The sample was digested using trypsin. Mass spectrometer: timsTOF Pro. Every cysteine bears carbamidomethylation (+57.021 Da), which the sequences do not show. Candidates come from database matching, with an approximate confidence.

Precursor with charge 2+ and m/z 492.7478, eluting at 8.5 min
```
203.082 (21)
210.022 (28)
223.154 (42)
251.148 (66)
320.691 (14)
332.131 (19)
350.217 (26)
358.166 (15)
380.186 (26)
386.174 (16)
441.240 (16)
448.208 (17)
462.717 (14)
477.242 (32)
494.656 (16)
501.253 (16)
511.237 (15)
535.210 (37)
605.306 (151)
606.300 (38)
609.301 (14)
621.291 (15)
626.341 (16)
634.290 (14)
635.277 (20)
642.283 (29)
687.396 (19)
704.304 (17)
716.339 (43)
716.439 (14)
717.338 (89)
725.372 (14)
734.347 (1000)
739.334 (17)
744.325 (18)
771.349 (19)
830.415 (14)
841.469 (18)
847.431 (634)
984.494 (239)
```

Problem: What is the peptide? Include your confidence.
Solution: HIEEVMAR
ID confidence: 95%

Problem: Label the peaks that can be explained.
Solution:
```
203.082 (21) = MA internal
210.022 (28) = ?
223.154 (42) = a2
251.148 (66) = b2
320.691 (14) = ?
332.131 (19) = ?
350.217 (26) = ?
358.166 (15) = ?
380.186 (26) = b3
386.174 (16) = ?
441.240 (16) = ?
448.208 (17) = ?
462.717 (14) = ?
477.242 (32) = ?
494.656 (16) = ?
501.253 (16) = ?
511.237 (15) = ?
535.210 (37) = ?
605.306 (151) = y5
606.300 (38) = ?
609.301 (14) = ?
621.291 (15) = ?
626.341 (16) = ?
634.290 (14) = ?
635.277 (20) = ?
642.283 (29) = ?
687.396 (19) = ?
704.304 (17) = ?
716.339 (43) = y6-H2O
716.439 (14) = ?
717.338 (89) = ?
725.372 (14) = ?
734.347 (1000) = y6
739.334 (17) = b6
744.325 (18) = ?
771.349 (19) = ?
830.415 (14) = y7-NH3
841.469 (18) = ?
847.431 (634) = y7
984.494 (239) = ?
```